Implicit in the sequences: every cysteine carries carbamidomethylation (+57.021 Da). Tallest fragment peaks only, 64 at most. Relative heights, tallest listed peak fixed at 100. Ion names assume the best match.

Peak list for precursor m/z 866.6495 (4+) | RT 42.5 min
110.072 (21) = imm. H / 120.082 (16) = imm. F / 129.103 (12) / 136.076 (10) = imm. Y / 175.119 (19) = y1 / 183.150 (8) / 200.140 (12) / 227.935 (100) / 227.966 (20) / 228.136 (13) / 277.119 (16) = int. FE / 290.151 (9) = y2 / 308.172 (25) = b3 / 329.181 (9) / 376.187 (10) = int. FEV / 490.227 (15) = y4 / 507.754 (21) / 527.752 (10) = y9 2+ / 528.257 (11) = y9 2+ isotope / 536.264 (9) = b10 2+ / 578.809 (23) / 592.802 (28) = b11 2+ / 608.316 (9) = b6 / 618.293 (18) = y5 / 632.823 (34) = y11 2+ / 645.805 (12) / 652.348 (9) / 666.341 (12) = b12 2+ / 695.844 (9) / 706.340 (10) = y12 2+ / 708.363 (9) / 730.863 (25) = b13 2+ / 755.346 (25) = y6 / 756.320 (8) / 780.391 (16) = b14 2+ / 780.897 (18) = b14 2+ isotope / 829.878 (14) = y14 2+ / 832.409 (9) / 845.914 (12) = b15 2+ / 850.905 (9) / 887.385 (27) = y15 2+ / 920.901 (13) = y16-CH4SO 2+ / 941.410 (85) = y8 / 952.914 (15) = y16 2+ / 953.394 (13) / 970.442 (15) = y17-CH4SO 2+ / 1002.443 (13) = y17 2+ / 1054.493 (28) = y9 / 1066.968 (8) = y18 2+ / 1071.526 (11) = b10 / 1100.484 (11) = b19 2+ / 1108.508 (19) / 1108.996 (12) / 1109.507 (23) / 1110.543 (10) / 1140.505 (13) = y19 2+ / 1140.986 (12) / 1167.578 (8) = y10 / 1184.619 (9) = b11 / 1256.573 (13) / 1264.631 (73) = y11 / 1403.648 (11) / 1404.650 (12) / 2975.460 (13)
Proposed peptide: AVHGKDGKDYIFEVMDCSM[+15.9949]PLIGEHQAEDR
Match probability: 99%
Mods: oxidation on M19
Formula: C147H227N41O50S3
Error: +1.3 ppm
Matched intensity: 63%
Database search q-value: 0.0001
Neutral mass: 3462.569 Da

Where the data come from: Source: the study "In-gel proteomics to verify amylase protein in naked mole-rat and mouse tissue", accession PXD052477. Species in the dataset: Mus musculus and Heterocephalus glaber. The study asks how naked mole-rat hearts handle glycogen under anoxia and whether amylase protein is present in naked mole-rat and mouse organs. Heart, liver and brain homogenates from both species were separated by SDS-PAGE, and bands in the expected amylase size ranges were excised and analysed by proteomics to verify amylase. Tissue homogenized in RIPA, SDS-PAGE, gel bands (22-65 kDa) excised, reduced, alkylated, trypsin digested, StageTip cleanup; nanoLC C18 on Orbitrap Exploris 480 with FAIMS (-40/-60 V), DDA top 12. Conditions of this sample: extract: in-gel tryptic digest. The enzyme used for digestion was trypsin. The peptide ions were fragmented by HCD; the mass spectrometer was Orbitrap Exploris 480.